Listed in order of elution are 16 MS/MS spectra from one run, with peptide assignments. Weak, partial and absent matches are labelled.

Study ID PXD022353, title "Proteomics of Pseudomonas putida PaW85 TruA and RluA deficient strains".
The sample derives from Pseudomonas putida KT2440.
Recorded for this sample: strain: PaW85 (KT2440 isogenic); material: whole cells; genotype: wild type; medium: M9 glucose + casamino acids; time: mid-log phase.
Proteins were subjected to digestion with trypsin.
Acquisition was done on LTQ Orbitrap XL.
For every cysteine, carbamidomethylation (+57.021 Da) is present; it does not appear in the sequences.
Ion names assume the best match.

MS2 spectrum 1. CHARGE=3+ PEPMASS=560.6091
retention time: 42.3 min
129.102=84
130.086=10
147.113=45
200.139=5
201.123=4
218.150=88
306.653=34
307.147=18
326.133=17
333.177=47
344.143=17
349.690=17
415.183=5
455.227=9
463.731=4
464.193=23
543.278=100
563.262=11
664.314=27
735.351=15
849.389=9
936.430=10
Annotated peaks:
- y1, 147.113
- y4, 464.193
- y5, 563.262
- y6, 664.314
- y7, 735.351
- y8, 849.389
- y9, 936.430
- y1-H2O, 129.102
- y1-NH3, 130.086
- b5-H2O++, 306.653
- b5-NH3++, 307.147
- b8-H2O++, 463.731
Interpretation: QHLHNLSNATVDSDK picked at isotope +1 - 98%
Modified residues: none
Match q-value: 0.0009
Residues whose order the peaks leave open: Q1-L6, D12-D14

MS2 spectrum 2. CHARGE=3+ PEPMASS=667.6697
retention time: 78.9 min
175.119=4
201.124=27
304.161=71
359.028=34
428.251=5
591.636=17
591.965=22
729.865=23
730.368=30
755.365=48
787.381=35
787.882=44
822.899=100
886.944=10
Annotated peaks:
- y1, 175.119
- y2, 304.161
- y13++, 729.865
- y14++, 787.381
- y15++, 822.899
- y16++, 886.944
- y16+++, 591.636
- b4, 428.251
- a2, 201.124
- y16+++ M+1, 591.965
- y13++ M+1, 730.368
- y14++ M+1, 787.882
Interpretation: DLKAN(+0.98)GNRVVLEGNTDER - 75% / DLKANGNRVVLEGN(+0.98)TDER - 5% / DLKANGN(+0.98)RVVLEGNTDER - 5%
Positional isomers that this scan does not fully resolve.

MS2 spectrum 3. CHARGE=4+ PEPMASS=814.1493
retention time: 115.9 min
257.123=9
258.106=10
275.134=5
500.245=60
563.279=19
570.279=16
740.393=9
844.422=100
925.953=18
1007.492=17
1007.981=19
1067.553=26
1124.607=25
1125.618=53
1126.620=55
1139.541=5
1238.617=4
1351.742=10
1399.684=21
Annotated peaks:
- y8, 1067.553
- y14++, 844.422
- y14+++, 563.279
- y15++, 925.953
- y16++, 1007.492
- b10, 1139.541
- b10++, 570.279
- b11, 1238.617
- int. EQ, 258.106
Interpretation: FLEGHAQVEQVYYPGLESHPQHELCKR picked at isotope +2 - 60%

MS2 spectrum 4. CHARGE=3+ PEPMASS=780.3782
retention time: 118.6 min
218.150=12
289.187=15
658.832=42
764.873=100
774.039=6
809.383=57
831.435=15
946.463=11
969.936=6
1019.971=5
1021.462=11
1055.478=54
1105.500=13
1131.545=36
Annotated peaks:
- y2, 218.150
- y3, 289.187
- y7, 831.435
- y8, 946.463
- y10, 1131.545
- y12++, 658.832
- y14++, 764.873
- y18++, 1019.971
- y19++, 1055.478
- b7, 809.383
- b9, 1021.462
- parent-NH3+++, 774.039
Interpretation: KVATYMDPDGKGQDWNLEAAK picked at isotope +2 - 90%
Modified residues: none
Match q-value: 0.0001
Residues whose order the peaks leave open: K1-V2, T4-D7, P8-D9, G10-K11, G12-Q13, W15-E18, A20-K21

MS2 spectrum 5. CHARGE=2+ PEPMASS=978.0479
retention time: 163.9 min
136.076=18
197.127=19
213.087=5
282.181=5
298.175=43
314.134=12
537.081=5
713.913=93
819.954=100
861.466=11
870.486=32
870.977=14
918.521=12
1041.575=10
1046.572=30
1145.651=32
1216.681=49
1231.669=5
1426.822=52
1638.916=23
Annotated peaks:
- y8, 918.521
- y9, 1046.572
- y10, 1145.651
- y11, 1216.681
- y13, 1426.822
- y13++, 713.913
- y15, 1638.916
- y15++, 819.954
- y16++, 870.486
- y16-H2O++, 861.466
- b2-H2O, 197.127
- b3-H2O, 298.175
- int. PD, 213.087
- int. PIA, 282.181
- int. TPD, 314.134
Interpretation: LTTPDPIAVQSTLNDLKK picked at isotope +1 - 75% / LTTPDPLAVQSTLNDLKK picked at isotope +1 - 10%
Mass alone cannot separate the I and L versions.

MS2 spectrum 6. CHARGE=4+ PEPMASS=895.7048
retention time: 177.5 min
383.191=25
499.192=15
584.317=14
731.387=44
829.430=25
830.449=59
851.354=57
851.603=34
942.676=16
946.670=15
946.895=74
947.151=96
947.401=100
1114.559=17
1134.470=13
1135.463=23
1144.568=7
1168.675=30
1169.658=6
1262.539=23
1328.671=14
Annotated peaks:
- y11, 1168.675
- y20++, 1114.559
- b5, 584.317
- b6, 731.387
- b7, 830.449
- b32+++, 1144.568
Interpretation: NRVDVFVGTGSFADEQTVEVVCPNGVVEKLNAK picked at isotope +2 - 50% / NRVDVFVGTGSFADEQTVEVVCPN(+0.98)GVVEKLNAK picked at isotope +1 - 5%
The extra dalton could be deamidation or an isotope peak.

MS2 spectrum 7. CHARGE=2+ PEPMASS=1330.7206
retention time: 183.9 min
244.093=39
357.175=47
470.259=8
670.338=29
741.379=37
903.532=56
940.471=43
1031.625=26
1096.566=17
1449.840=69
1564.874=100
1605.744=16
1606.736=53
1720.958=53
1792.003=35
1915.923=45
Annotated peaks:
- y8, 903.532
- y9, 1031.625
- y13, 1449.840
- y14, 1564.874
- y16, 1720.958
- y17, 1792.003
- b2, 244.093
- b3, 357.175
- b4, 470.259
- b6, 670.338
- b7, 741.379
- b9, 940.471
- b11, 1096.566
Interpretation: DQIIEAAQAGVN(+0.98)GYVVKPFTAQVLK - 90%
Modified residues: deamidation on N12
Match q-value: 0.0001
Residues whose order the peaks leave open: D1-Q2, E5-A6, G10-V11, G13-V16, P18-K25

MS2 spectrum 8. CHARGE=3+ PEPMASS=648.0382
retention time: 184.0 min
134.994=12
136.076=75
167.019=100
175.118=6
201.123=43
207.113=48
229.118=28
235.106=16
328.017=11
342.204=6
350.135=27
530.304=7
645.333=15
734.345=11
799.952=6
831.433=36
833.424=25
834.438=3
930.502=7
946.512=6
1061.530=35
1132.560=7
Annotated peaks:
- y1, 175.118
- y4, 530.304
- y5, 645.333
- y7, 831.433
- y8, 930.502
- y14++, 799.952
- b2, 229.118
- b3, 342.204
- a2, 201.123
Interpretation: DLLALQDKLVSVDNIQR picked at isotope +2 - 90%
Modified residues: none
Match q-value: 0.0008
Residues whose order the peaks leave open: D1-L2, A4-L9, S11-V12, N14-Q16

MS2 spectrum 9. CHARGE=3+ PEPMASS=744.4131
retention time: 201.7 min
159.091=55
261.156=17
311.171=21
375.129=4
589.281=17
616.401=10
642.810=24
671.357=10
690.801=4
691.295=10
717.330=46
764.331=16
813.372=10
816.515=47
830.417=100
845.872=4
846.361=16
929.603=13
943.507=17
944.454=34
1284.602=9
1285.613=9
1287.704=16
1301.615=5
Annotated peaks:
- y6, 616.401
- y8, 816.515
- y9, 929.603
- y13, 1287.704
- b6, 717.330
- b7, 830.417
- b8, 943.507
- b12, 1301.615
- b12-NH3, 1284.602
- b12-NH3 M+1, 1285.613
Interpretation: RCAESLIIGDGEITVTVLGVK picked at isotope +1 - 90%
Modified residues: only the fixed ones
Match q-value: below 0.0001
Residues whose order the peaks leave open: R1-L6, G9-E12, T14-V15, T16-K21

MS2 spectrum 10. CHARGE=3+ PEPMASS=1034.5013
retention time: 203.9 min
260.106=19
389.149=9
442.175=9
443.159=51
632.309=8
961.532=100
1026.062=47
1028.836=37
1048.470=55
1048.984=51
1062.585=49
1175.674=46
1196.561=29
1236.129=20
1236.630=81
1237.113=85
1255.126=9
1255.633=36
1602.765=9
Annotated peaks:
- y9, 961.532
- y10, 1062.585
- y11, 1175.674
- y24++, 1255.126
- b2, 260.106
- b3, 389.149
- b4-H2O, 442.175
- b4-NH3, 443.159
- y24++ M+1, 1255.633
Interpretation: QMEAMGCDSVAIKDM(+15.99)AGLLTPFATGELVK picked at isotope +2 - 45% / QMEAM(+15.99)GCDSVAIKDMAGLLTPFATGELVK picked at isotope +2 - 15%
Positional isomers that this scan does not fully resolve.

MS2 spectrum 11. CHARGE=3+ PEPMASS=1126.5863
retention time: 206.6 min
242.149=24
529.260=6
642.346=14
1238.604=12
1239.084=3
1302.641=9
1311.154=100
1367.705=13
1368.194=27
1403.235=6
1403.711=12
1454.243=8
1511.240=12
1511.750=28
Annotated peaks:
- y22++, 1311.154
- y23++, 1367.705
- y24++, 1403.235
- y26++, 1511.240
- b3, 242.149
- b7, 642.346
- y22-NH3++, 1302.641
- y26++ M+1, 1511.750
Interpretation: GLAIDTALPSGEEFPRFTEFWVEKPKPADK picked at isotope +2 - 60%

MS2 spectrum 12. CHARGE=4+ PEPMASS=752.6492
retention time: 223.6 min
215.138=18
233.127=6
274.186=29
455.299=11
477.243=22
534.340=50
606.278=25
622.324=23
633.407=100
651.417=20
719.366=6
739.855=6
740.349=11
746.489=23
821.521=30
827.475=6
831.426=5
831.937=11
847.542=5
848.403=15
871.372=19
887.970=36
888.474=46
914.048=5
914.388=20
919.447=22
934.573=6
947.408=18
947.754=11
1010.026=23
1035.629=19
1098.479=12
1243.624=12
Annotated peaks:
- y2, 274.186
- y4, 534.340
- y5, 633.407
- y6, 746.489
- y7, 847.542
- y8, 934.573
- y9, 1035.629
- b2, 215.138
Interpretation: TLPENWQTRLPDASTPYTSTIVFLVR picked at isotope +2 - 85%
Modified residues: none
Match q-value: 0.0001
Residues whose order the peaks leave open: T1-L2, P3-Y17, F23-L24, V25-R26

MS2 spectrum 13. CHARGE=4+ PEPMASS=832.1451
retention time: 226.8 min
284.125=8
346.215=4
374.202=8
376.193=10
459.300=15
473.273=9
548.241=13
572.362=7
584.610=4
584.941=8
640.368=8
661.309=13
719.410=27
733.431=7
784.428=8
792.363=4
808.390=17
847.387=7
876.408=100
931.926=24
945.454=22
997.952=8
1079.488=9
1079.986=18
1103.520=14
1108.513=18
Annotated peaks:
- y3, 376.193
- y5, 548.241
- y7, 808.390
- y8, 945.454
- y9, 1108.513
- y13++, 792.363
- y15++, 876.408
- y15+++, 584.610
- y17++, 997.952
- y18++, 1079.488
- y22+++, 847.387
- b6, 640.368
- b8, 784.428
- y16-NH3++, 931.926
- int. PGE, 284.125
- y15+++ M+1, 584.941
- y18++ M+1, 1079.986
Interpretation: GVIEQIGSPGEVYDQPANDFVYHFLGDSNR picked at isotope +2 - 80% / GVIEQIGSPGEVYENPANDFVYHFLGDSNR picked at isotope +2 - 5%
The evidence is split between these peptides.

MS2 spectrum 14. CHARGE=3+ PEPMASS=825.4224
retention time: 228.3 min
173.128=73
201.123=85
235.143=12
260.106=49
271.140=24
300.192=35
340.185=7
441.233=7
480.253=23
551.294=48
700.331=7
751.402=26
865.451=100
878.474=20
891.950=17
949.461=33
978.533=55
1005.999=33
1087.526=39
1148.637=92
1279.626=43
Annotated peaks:
- y16++, 891.950
- y17++, 949.461
- y18++, 1005.999
- y19++, 1087.526
- b2, 201.123
- b3, 300.192
- a2, 173.128
Interpretation: SLVYLDGTELDFVKEGLNEGFK picked at isotope +1 - 90%
Modified residues: none
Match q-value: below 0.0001
Residues whose order the peaks leave open: S1-L2, G7-K22

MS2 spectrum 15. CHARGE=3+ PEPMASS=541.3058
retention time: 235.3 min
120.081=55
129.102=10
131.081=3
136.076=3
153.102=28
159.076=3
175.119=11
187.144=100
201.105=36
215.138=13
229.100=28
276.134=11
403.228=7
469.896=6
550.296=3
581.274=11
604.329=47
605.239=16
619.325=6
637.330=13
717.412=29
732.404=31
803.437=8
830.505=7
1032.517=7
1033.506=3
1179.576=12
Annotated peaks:
- y6, 604.329
- y7, 717.412
- y8, 830.505
- b2, 159.076
- b5, 581.274
- y1-H2O, 129.102
- a2, 131.081
- Imm-F, 120.081
Interpretation: SAFQFPLLIGSEALK picked at isotope +1 - 90%
Modified residues: none
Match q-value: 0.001
Residues whose order the peaks leave open: S1-A2, F3-F5, P6-L7, G10-K15

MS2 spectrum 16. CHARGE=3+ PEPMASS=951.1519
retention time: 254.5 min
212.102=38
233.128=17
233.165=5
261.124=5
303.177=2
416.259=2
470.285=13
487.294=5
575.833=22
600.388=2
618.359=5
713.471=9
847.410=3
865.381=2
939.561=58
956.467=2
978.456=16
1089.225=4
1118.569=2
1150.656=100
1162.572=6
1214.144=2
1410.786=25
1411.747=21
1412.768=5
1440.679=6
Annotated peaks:
- y3, 303.177
- y4, 416.259
- y5, 487.294
- y6, 600.388
- y7, 713.471
- y9, 939.561
- y9++, 470.285
- y11, 1150.656
- y11++, 575.833
- y13, 1410.786
- b8, 865.381
- b9, 978.456
- b11, 1162.572
- b13, 1440.679
- int. PN, 212.102
- int. PY-CO, 233.128
- int. PY, 261.124
Interpretation: IMAGFGCQLLAYDPYPNPELLALGAR picked at isotope +1 - 90%
Modified residues: only the fixed ones
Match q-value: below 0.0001
Residues whose order the peaks leave open: I1-Q8, L10-A11, Y12-D13, P14-Y15, P16-N17, P18-E19, G24-R26